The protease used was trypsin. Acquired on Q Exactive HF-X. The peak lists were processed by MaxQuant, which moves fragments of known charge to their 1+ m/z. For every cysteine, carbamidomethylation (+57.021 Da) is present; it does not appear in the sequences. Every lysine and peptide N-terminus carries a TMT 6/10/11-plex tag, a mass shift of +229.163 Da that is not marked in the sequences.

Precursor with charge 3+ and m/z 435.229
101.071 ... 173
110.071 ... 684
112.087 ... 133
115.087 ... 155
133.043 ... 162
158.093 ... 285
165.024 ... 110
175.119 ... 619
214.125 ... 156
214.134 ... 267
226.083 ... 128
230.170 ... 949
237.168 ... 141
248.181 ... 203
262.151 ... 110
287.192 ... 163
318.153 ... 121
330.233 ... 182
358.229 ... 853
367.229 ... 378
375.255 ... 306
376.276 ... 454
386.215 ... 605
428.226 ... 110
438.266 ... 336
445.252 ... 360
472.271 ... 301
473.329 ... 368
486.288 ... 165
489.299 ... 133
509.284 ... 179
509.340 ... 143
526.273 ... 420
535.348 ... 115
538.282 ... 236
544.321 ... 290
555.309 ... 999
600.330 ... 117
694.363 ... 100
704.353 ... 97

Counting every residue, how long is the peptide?
Number of residues: 10.

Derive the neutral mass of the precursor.
Take the m/z, subtract 1.00728, multiply what remains by 3, and you get 1302.665 Da.

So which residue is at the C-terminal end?
That is arginine (R).

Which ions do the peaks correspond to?
y1 +R at 175.119, y4 +QAA at 445.252, y5 +V at 544.321, y6 +C at 704.353, b1 +G at 287.192, b2 +A at 358.229, b3 +N at 472.271, b4 +Q at 600.330, y1-NH3 at 158.093, y4-NH3 at 428.226, a2 at 330.233, immonium Q at 101.071, immonium R-NH3 at 112.087, immonium C(cam) at 133.043, whole tag at 230.170

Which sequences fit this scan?
1. GANQCVQAAR, 0.99

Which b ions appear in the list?
b1, b2, b3 and b4.

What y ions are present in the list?
y1, y4, y5 and y6.